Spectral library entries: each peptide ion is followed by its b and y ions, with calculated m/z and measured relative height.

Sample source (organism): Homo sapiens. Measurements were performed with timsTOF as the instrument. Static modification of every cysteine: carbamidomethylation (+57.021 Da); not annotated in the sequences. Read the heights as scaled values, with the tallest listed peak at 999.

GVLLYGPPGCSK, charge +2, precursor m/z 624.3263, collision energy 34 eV
270.181 999 "b3", 548.250 640 "y5", 645.302 912 "y6", 700.403 873 "b7", 702.324 902 "y7"
865.387 281 "y8", 978.471 446 "y9"

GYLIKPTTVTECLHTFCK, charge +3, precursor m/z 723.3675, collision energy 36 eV
334.176 721 "b3", 447.260 743 "b4", 454.212 436 "y3", 555.260 406 "y4", 692.318 376 "y5"
748.847 886 "y12++", 773.456 496 "b7", 797.374 909 "y13++", 805.403 270 "y6", 861.421 999 "y14++"
965.433 255 "y7", 974.505 616 "y16++", 1094.476 150 "y8", 1195.523 518 "y9"

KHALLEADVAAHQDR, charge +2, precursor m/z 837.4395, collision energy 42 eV
266.161 708 "b2", 337.198 967 "b3", 450.282 511 "b4", 555.263 645 "y4", 563.366 496 "b5"
626.300 527 "y5", 692.409 440 "b6", 697.338 763 "y6", 763.446 999 "b7", 796.406 393 "y7"
911.433 503 "y8", 977.541 543 "b9", 982.470 173 "y9", 1111.513 393 "y10", 1224.597 378 "y11"
1337.681 559 "y12"

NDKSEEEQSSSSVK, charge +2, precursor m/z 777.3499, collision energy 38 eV
230.077 78 "b2", 246.181 289 "y2", 333.213 318 "y3", 358.172 326 "b3", 420.245 326 "y4"
445.204 414 "b4", 507.277 416 "y5", 574.247 342 "b5", 594.309 560 "y6", 703.289 412 "b6"
722.368 382 "y7", 832.332 200 "b7", 851.411 455 "y8", 960.391 229 "b8", 980.453 495 "y9"
1047.422 83 "b9", 1109.496 579 "y10", 1134.455 62 "b10", 1196.528 999 "y11", 1221.487 22 "b11"
1308.519 50 "b12", 1324.623 103 "y12", 1407.587 87 "b13"

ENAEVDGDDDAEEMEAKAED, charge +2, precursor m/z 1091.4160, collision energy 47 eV
244.093 457 "b2", 315.130 999 "b3", 444.173 266 "b4", 462.219 701 "y4", 533.257 436 "y5"
543.241 712 "b5", 658.268 861 "b6", 662.299 308 "y6", 793.340 584 "y7", 922.382 563 "y8"
945.343 330 "b9", 1060.370 489 "b10", 1122.462 404 "y10", 1131.407 457 "b11", 1237.489 276 "y11"
1260.450 276 "b12", 1389.492 776 "b13", 1520.533 776 "b14", 1524.564 202 "y14", 1639.591 659 "y15"

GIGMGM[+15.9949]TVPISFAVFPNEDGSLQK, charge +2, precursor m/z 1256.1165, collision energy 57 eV
475.287 922 "y4", 532.309 819 "y5", 563.232 427 "b6", 664.279 470 "b7", 763.348 384 "b8"
860.400 675 "b9", 890.421 709 "y8", 987.474 999 "y9"

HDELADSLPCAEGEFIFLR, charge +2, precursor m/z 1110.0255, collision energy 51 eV
382.136 424 "b3", 435.271 250 "y3", 495.220 666 "b4", 566.257 674 "b5", 681.284 999 "b6"
881.400 560 "b8", 881.488 68 "y7", 978.453 416 "b9", 1338.563 91 "b12", 1338.651 651 "y11"
1524.627 409 "b14"

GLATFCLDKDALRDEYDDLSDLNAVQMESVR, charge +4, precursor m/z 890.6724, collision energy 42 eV
490.266 464 "b5", 621.302 999 "y5", 749.361 815 "y6", 848.429 333 "y7", 919.467 149 "y8"
1033.510 327 "y9", 1049.965 636 "y18++", 1049.973 529 "b18++", 1121.530 226 "b10", 1207.544 529 "b21++"
1348.653 250 "y12"

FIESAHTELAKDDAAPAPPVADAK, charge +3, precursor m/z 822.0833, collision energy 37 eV
433.243 346 "y9++", 468.761 235 "y10++", 477.234 176 "b4", 504.280 180 "y11++", 548.271 225 "b5"
600.335 418 "y6", 671.836 228 "b12++", 683.354 366 "y14++", 685.330 194 "b6", 697.388 505 "y7"
729.349 280 "b13++", 764.868 398 "b14++", 768.425 76 "y8", 775.415 252 "y16++", 800.386 360 "b15++"
839.936 242 "y17++", 865.478 999 "y9", 884.431 380 "b17++", 915.421 145 "b8", 936.515 38 "y10"
958.989 107 "y19++", 1007.552 145 "y11", 1038.024 200 "y21++", 1099.542 173 "b10", 1102.545 425 "y22++"
1122.579 204 "y12", 1124.050 252 "b22++", 1227.637 176 "b11", 1237.606 218 "y13"

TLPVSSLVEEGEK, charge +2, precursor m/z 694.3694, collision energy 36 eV
498.292 293 "b5", 591.262 243 "y5", 690.330 999 "y6", 803.415 299 "y7", 890.447 209 "y8"
977.479 717 "y9", 1055.562 367 "b10", 1076.547 525 "y10", 1173.600 299 "y11"

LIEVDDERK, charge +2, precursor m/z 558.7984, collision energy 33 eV
227.175 36 "b2", 303.214 43 "y2", 356.218 113 "b3", 432.257 189 "y3", 547.283 262 "y4"
570.313 64 "b5", 662.310 291 "y5", 761.379 483 "y6", 890.421 999 "y7", 970.484 23 "b8"
1003.505 125 "y8"

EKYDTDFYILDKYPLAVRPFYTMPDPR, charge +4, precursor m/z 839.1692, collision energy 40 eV
272.172 999 "y2", 421.208 449 "b3", 484.251 436 "y4", 536.235 369 "b4", 752.310 490 "b6"
830.437 670 "y14++", 847.901 416 "b13++", 911.969 677 "y15++", 1033.530 617 "y17++", 1038.022 295 "b17++"
1062.442 268 "b8", 1090.072 255 "y18++", 1123.524 429 "y9", 1146.614 637 "y19++", 1175.526 67 "b9"
1288.610 255 "b10", 1403.637 228 "b11"